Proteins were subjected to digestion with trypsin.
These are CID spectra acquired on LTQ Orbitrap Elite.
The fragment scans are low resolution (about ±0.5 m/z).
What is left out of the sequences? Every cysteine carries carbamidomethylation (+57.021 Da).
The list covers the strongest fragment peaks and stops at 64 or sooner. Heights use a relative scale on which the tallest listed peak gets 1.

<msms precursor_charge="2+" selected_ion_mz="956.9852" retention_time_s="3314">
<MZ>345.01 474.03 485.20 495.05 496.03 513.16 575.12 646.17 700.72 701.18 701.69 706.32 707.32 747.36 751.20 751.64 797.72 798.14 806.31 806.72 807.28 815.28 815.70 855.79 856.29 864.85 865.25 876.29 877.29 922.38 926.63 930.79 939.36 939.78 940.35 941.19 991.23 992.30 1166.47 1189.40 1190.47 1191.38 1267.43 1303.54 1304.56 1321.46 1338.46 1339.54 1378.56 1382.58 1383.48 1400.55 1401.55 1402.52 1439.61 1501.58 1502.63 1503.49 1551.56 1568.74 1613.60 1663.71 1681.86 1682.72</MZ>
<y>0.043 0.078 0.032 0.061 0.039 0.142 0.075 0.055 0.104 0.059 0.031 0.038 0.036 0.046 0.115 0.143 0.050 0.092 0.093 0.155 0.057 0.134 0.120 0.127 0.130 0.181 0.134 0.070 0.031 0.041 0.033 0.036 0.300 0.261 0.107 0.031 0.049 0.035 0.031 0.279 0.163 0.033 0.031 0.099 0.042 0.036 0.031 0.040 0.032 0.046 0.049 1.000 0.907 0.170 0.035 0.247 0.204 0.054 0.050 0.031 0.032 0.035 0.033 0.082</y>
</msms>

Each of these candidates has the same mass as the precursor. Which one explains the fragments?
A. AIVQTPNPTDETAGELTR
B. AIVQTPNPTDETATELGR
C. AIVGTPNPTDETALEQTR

Answer: B
The number of matched b and y ions is 19 for A, 24 for B and 4 for C.

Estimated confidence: near certain
Fragment annotation:
ion	m/z
y3+	345.01
y4+	474.03
y5+	575.12
y6+	646.17
y7+	747.36
y8+	876.29
y9+	991.23
y11+	1189.40
y12+	1303.54
y13+	1400.55
y13++	700.72
y14+	1501.58
y14++	751.64
y15++	815.28
y16++	864.85
b5+	513.16
b9+	922.38
b11+	1166.47
b12+	1267.43
b13+	1338.46
b14+	1439.61
b15+	1568.74
b16+	1681.86
y13-H2O+	1382.58
y13-NH3+	1383.48
y15-H2O++	806.31
y16-H2O++	855.79
b5-H2O+	495.05
b7-H2O+	706.32
b13-NH3+	1321.46
b15-NH3+	1551.56
b16-H2O+	1663.71
a5+	485.20
y8+ isotope	877.29
y9+ isotope	992.30
y11+ isotope	1190.47
y12+ isotope	1304.56
y13+ isotope	1401.55
y14+ isotope	1502.63